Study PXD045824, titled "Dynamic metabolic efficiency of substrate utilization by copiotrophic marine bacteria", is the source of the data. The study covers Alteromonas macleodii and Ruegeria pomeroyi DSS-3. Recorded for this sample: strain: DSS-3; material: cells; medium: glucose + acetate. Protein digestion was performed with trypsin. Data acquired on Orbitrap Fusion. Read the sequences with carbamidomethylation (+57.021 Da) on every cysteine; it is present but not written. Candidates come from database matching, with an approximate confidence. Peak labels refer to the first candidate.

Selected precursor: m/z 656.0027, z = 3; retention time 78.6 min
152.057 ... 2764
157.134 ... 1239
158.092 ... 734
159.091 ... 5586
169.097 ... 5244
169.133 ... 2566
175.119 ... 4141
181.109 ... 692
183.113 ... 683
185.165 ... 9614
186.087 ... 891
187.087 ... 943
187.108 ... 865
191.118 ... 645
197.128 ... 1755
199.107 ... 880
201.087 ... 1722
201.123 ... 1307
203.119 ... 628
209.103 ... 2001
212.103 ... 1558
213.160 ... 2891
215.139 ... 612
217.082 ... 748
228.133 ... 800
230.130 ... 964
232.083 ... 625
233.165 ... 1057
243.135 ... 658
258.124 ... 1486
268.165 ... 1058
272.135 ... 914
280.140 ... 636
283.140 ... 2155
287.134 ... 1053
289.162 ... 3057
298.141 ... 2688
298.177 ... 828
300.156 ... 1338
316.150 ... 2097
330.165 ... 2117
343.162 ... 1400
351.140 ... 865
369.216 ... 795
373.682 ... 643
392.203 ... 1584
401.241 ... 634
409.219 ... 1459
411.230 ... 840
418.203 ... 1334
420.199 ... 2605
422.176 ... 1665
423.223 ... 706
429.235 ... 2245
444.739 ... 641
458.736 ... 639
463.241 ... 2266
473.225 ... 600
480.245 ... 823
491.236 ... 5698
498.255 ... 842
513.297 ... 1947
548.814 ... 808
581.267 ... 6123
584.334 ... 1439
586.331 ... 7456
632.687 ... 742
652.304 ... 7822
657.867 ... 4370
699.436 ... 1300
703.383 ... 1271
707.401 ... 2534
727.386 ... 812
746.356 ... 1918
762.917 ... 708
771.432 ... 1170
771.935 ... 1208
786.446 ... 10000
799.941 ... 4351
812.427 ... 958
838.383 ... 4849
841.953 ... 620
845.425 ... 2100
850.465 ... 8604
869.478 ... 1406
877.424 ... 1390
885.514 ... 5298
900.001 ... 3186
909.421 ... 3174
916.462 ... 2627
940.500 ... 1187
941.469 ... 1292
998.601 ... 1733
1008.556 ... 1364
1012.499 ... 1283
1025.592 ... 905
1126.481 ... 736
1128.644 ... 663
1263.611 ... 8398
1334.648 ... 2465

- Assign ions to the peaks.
  158.092 [y1-NH3+], 159.091 [immonium W], 175.119 [y1+], 185.165 [a2+], 213.160 [b2+], 228.133 [internal-GVA], 272.135 [y2-NH3+], 280.140 [internal-AHA], 283.140 [internal-PNA], 289.162 [y2+], 418.203 [y3+], 420.199 [internal-PNAH], 491.236 [internal-PNAHA], 581.267 [y4+], 652.304 [y5+], 703.383 [b7+], 838.383 [y6+], 877.424 [y16++], 909.421 [y7+], 940.500 [b10-H2O+], 1263.611 [y11+], 1334.648 [y12+]

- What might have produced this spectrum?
  LVPNAHAPTGVAWAYENR, confident

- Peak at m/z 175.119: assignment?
  m/z 175.119, ion y1+, the last residue (R), charge 1+.

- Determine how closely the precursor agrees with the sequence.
  The calculated m/z comes out at 656.0025, for an error of +0.3 ppm.

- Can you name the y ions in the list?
  y1, y2, y3, y4, y5, y6, y7, y11, y12 and y16.